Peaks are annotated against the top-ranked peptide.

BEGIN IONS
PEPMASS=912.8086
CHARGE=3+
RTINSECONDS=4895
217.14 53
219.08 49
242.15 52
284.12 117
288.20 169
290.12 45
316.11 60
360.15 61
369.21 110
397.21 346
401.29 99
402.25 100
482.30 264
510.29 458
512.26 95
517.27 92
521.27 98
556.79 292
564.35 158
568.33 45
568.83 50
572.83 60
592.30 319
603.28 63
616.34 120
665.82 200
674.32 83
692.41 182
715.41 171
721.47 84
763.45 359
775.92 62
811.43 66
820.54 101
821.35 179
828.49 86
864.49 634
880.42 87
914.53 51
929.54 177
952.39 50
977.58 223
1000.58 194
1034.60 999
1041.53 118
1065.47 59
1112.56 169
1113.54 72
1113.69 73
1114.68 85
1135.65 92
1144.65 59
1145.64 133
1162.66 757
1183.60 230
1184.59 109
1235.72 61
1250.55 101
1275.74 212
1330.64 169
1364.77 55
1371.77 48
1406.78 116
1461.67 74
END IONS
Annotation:
| m/z | ion |
|---|---|
| 288.20 | y(2) +IR |
| 401.29 | y(3) +L |
| 564.35 | y(4) +Y |
| 692.41 | y(5) +Q |
| 763.45 | y(6) +A |
| 864.49 | y(7) +T |
| 977.58 | y(8) +L |
| 1034.60 | y(9) +G |
| 1162.66 | y(10) +Q |
| 1275.74 | y(11) +L |
| 1406.78 | y(12) +M |
| 397.21 | b(4) |
| 510.29 | b(5) +I |
| 1041.53 | b(10) |
| 1112.56 | b(11) +A |
| 1183.60 | b(12) +A |
| 1330.64 | b(13) +M(ox) |
| 1461.67 | b(14) +M |
| 1144.65 | y(10)-18 |
| 1145.64 | y(10)-17 |
| 572.83 | y(10)-18^2 |
| 369.21 | a(4) |
| 482.30 | a(5) |
| 219.08 | internal AM(ox) |
| 242.15 | internal LQ |
| 284.12 | internal PDA |
| 290.12 | internal AAM(ox) |
| 360.15 | internal PFD |
| 603.28 | internal PFDTAA |
Best match: LPDAIPFDTAAAM(ox)MLQGLTAQYLIR (confidence 98%)
Modified residues: oxidation on M13; Molecular formula: C123H198N30O36S2; Theoretical neutral mass: 2735.4026 Da; Matched intensity: 64%; Observed mass: 2735.404 Da; Order not shown by the fragments: L1-A4, P6-A10, I24-R25

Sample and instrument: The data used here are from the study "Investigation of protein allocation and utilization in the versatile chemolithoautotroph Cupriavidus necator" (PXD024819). Taxonomy: Cupriavidus necator H16. Sample conditions: strain: H16 (DSM 428); genome: GCA_000009285.2; material: whole cells; setting: chemostat steady state; medium: minimal medium, ammonium limitation (fructose carbon source); dilution rate: 0.25 per hour. The digest was prepared with trypsin. Measured on Q Exactive HF (HCD).